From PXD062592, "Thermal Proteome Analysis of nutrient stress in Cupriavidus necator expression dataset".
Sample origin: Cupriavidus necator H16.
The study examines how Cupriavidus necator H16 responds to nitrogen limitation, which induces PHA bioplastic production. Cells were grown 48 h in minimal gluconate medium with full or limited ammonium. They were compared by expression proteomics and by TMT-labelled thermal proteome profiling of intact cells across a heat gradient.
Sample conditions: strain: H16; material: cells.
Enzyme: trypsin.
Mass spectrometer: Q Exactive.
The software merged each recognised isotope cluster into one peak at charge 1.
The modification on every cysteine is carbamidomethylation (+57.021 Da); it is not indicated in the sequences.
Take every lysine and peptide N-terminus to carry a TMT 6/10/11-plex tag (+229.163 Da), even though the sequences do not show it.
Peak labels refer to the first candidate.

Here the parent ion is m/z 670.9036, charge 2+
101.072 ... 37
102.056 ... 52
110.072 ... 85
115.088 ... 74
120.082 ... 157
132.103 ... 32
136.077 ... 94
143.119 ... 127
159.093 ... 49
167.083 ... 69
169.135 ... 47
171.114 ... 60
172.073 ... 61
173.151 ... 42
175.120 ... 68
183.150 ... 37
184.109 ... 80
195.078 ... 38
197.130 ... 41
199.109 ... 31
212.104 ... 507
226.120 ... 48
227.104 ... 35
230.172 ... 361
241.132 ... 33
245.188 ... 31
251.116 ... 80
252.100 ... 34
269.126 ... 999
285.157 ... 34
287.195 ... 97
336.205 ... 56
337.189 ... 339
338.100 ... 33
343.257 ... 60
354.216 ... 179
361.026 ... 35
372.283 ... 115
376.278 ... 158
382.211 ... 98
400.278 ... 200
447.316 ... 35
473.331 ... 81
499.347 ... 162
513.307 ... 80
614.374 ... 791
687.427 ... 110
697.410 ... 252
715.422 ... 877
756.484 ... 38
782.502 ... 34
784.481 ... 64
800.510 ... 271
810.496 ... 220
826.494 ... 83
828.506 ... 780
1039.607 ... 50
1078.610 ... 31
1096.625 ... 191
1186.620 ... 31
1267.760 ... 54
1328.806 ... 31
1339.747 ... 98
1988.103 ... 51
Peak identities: 132.103 -> y(1) +L; 245.188 -> y(2) +I; 513.307 -> y(5) +PNG; 287.195 -> b(1) +G; 400.278 -> b(2) +I; 499.347 -> b(3) +V; 614.374 -> b(4) +D; 715.422 -> b(5) +T; 828.506 -> b(6) +L; 1039.607 -> b(8) +PN; 1096.625 -> b(9) +G; 697.410 -> b(5)-H2O; 810.496 -> b(6)-H2O; 1078.610 -> b(9)-H2O; 372.283 -> a(2); 687.427 -> a(5); 800.510 -> a(6); 143.119 -> internal-GI-CO; 171.114 -> internal-GI; 172.073 -> internal-NG; 184.109 -> internal-PN-CO; 212.104 -> internal-PN; 269.126 -> internal-PNG; 285.157 -> internal-NGI; 382.211 -> internal-LPNG; 230.172 -> intact tag
Call: GIVDTLPNGIL (99%)
Cleavages seen: 9 of 10 | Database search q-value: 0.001 | Protein match: Elongation factor G (fusA, Q0K611) | Location: 553-563 | Species: Cupriavidus necator | Order not shown by the fragments: P7-N8